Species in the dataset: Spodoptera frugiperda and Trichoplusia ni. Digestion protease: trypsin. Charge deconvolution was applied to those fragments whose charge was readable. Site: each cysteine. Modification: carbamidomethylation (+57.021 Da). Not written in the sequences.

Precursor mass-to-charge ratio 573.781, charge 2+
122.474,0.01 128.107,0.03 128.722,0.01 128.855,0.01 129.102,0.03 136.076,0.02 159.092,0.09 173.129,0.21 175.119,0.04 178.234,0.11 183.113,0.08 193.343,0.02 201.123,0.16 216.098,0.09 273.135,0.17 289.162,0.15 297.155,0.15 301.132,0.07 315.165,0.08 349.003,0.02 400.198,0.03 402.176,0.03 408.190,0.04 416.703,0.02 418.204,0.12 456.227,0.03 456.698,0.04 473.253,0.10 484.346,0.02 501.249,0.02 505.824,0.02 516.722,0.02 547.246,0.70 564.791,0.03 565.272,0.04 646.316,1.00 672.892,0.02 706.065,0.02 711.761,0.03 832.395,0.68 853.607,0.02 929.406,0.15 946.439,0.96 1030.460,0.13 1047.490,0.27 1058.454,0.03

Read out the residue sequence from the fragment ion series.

Precursor neutral mass is 1145.547 Da (m/z 573.781, charge state 2+).

y series (read from the C-terminus; start 19.018, water plus a proton):
y1 175.119: +156.101 = R
y2 289.162: +114.043 = N
y3 418.204: +129.042 = E
y4 547.246: +129.042 = E
y5 646.316: +99.070 = V
y6 832.395: +186.079 = W
y7 946.439: +114.044 = N
y8 1047.490: +101.051 = T
Delta mass, final y ion to intact peptide (MH+): 99.06 = V

The b series is read from the N-terminus and starts from a proton (1.007):
b2 201.123: +200.116 = a gap that could be L/I + S, or T + V
b3 315.165: +114.042 = N
b4 501.249: +186.084 = W

The spectrum matches VTNWVEENR, whose calculated mass is 1145.547 Da.

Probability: 99%
What each peak is: {"y5": 646.316, "y7": 946.439, "y4": 547.246, "y6": 832.395, "y8": 1047.490, "a2": 173.129, "int NW-CO": 273.135, "b2": 201.123, "b3-H2O": 297.155, "y7-NH3": 929.406, "y2": 289.162, "y8-NH3": 1030.460, "y3": 418.204, "a4": 473.253, "int TN": 216.098, "immonium W": 159.092, "b3": 315.165, "b2-H2O": 183.113, "int NW": 301.132, "y1": 175.119, "prec-NH3++": 565.272, "y6-NH3++": 408.190, "int TNW": 402.176, "y3-H2O": 400.198, "y6++": 416.703, "b4": 501.249}